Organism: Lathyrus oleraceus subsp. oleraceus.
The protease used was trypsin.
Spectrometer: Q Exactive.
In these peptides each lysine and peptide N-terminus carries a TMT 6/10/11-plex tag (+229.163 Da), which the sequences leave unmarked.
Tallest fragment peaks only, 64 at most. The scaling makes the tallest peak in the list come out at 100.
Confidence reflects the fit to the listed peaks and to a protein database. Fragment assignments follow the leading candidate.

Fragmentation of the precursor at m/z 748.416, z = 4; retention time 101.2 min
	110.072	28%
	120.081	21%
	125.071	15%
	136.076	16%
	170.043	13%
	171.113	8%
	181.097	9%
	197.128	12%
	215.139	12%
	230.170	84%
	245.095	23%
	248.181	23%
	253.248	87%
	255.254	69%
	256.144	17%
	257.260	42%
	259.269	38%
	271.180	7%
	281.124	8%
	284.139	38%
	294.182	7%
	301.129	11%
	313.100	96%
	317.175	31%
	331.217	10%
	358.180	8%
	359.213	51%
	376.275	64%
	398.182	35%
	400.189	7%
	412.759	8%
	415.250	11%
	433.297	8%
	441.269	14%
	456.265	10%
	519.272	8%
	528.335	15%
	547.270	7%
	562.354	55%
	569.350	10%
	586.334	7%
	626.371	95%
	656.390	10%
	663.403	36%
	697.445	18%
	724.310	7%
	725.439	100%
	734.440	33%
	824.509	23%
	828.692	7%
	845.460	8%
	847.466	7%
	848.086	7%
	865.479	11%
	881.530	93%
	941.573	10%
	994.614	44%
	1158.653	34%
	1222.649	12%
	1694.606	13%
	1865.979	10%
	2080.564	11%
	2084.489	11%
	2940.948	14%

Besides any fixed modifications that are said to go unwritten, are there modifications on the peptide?
Yes, this peptide carries oxidation on M16.

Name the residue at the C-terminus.
Lysine, written K.

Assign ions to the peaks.
376.275: y1 +K; 562.354: y2 +W; 663.403: y3 +T; 734.440: y4 +A; 865.479: y5 +M; 1222.649: y8 +PM(+15.99)L; 359.213: b1 +E; 456.265: b2 +P; 569.350: b3 +I; 626.371: b4 +G; 725.439: b5 +V; 824.509: b6 +V; 881.530: b7 +G; 994.614: b8 +L; 847.466: y5-H2O; 1158.653: y8-CH4SO; 331.217: a1; 697.445: a5; 171.113: int. IG; 197.128: int. IT-H2O; 215.139: int. IT; 245.095: int. PM(+15.99); 256.144: int. PW-CO; 284.139: int. PW; 301.129: int. WN; 358.180: int. PM(+15.99)L; 398.182: int. PWN; 136.076: immonium Y; 230.170: intact tag

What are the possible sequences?
1. EPIGVVGLITPWNYPM(+15.99)LMATWK: 85%
2. EPIGVVGLITPWNYPMLM(+15.99)ATWK: 10%
The peaks do not settle the modification site.

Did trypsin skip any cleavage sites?
Count: 0.

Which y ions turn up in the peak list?
y1, y2, y3, y4, y5 and y8.